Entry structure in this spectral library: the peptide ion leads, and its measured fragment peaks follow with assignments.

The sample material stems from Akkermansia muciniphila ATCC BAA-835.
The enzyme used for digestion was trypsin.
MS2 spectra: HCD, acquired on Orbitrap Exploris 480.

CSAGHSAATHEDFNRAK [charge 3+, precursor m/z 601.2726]
110.071 | 100 imm. H; 129.102 | 18 y1-H2O; 131.082 | 10; 145.042 | 5; 157.097 | 33;
159.075 | 5; 166.060 | 6; 167.080 | 8; 175.119 | 20; 185.092 | 21;
191.048 | 7 b2; 195.087 | 5; 225.097 | 6; 226.155 | 20; 228.097 | 5;
235.119 | 20; 244.074 | 7 b3-H2O; 254.114 | 14; 272.123 | 7; 281.124 | 7;
299.134 | 12; 302.149 | 13; 304.154 | 7; 369.175 | 6; 413.223 | 5;
420.864 | 10; 428.171 | 9 a5; 448.209 | 9; 456.166 | 8 b5; 462.191 | 6 b10²⁺;
466.230 | 10; 470.248 | 30; 472.722 | 5; 481.731 | 42; 489.230 | 7;
489.568 | 9; 495.239 | 17; 508.747 | 15 y8²⁺; 510.912 | 7; 514.247 | 15 y14³⁺;
526.712 | 7 b11²⁺; 537.927 | 16 y15³⁺; 538.754 | 12; 558.571 | 7; 559.258 | 7;
560.924 | 5; 566.936 | 9 y16³⁺; 567.269 | 10 y16³⁺+i; 582.269 | 10; 595.269 | 19 precursor-H2O³⁺;
607.306 | 15; 608.300 | 10; 621.298 | 9 y11-H2O²⁺; 622.292 | 9; 623.968 | 5;
630.310 | 23 y11²⁺; 630.799 | 38; 635.364 | 14 y5; 653.489 | 5; 653.648 | 6;
656.318 | 16; 664.819 | 6 y12-H2O²⁺; 665.321 | 8 y12-NH3²⁺; 673.826 | 40 y12²⁺; 676.324 | 5;
694.338 | 14; 709.355 | 9; 717.550 | 5; 732.029 | 6; 733.358 | 8 y6-NH3;
742.356 | 18 y13²⁺; 743.369 | 8; 748.559 | 6; 750.392 | 26 y6; 752.376 | 8;
765.876 | 8; 766.366 | 8; 767.971 | 5; 768.306 | 9 b9-H2O; 770.863 | 14 y14²⁺;
781.382 | 5; 784.717 | 5; 786.307 | 8 b9; 806.386 | 12 y15²⁺; 808.383 | 15;
813.745 | 11; 814.393 | 6; 816.400 | 10; 816.724 | 6; 822.397 | 7;
861.416 | 6 y7-H2O; 865.404 | 11; 879.432 | 33 y7; 901.179 | 8; 934.504 | 9;
954.457 | 6; 962.457 | 32; 1016.484 | 6 y8; 1179.605 | 6; 1260.574 | 7
Probability: 0.99